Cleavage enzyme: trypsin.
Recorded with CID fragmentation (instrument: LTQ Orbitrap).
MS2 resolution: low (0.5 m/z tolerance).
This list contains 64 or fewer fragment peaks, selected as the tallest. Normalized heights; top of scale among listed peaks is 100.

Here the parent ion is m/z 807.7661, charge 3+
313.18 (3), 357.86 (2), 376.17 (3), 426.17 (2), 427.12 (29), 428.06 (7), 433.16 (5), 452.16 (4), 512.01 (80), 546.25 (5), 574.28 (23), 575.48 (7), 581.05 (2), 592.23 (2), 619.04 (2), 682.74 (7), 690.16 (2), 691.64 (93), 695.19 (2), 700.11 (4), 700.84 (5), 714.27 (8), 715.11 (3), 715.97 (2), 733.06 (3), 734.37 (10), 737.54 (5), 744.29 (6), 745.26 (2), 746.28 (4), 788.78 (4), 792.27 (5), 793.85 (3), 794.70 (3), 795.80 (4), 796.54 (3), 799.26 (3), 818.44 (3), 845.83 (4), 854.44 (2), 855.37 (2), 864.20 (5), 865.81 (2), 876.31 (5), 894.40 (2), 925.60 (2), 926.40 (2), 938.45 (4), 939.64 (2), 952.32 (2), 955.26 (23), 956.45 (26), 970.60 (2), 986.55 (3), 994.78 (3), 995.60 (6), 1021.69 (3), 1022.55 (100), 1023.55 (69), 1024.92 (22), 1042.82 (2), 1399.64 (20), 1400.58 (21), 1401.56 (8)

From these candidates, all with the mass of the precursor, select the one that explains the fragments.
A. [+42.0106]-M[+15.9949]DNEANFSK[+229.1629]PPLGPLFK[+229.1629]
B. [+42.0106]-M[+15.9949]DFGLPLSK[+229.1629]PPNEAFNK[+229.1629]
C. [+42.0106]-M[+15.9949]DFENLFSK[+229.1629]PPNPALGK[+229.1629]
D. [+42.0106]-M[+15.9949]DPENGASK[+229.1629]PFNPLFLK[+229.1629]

Which one? C, [+42.0106]-M[+15.9949]DFENLFSK[+229.1629]PPNPALGK[+229.1629].

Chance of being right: 0.99
Peak identities: 376.17: y_1, 433.16: y_2, 546.25: y_3, 714.27: y_5, 925.60: y_7, 1022.55: y_8, 512.01: y_8++, 734.37: y_10++, 452.16: b_3, 581.05: b_4, 695.19: b_5, 955.26: b_7, 1399.64: b_9, 854.44: b_12++, 938.45: b_14++, 691.64: b_9-H2O++ or b_9-NH3++, 715.11: y_5 isotope, 1400.58: b_9 isotope